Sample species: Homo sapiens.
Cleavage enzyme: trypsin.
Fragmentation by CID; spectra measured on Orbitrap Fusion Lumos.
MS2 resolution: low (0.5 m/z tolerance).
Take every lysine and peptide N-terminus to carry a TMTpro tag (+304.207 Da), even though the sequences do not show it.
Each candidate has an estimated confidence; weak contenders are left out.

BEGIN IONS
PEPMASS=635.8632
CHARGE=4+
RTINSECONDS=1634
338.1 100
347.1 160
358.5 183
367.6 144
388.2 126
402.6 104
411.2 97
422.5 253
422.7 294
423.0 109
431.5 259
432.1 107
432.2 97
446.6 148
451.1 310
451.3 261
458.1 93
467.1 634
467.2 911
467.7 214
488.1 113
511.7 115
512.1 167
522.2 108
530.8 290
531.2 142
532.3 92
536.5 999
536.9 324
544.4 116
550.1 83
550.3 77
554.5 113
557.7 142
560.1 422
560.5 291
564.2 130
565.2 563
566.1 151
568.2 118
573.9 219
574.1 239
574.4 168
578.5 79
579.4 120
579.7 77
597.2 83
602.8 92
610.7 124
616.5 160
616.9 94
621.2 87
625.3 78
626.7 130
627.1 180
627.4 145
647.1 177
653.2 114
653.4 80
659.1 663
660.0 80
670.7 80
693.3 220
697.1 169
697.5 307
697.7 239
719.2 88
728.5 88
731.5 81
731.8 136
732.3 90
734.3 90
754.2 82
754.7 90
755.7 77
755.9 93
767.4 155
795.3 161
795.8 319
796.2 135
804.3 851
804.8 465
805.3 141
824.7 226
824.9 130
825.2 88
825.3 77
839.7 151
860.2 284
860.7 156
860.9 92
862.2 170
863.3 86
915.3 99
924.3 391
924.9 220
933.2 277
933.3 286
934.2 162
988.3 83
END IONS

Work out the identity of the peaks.
536.5 [y9+++]; 804.3 [y9++]; 565.2 [y2]; 924.3 [b12++]; 451.1 [y1]; 933.3 [b6]; 693.3 [y3]; 862.2 [b5]; 934.2 [b6 M+1]; 767.4 [b9++]; 566.1 [y2 M+1]; 731.8 [b8++]; 824.9 [b10++]; 755.9 [y8++]; 734.3 [b4]; 863.3 [b5 M+1]

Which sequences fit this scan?
LNDSQAPKADAQQNK (very high)

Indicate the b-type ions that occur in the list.
b4, b5, b6, b8, b9, b10 and b12.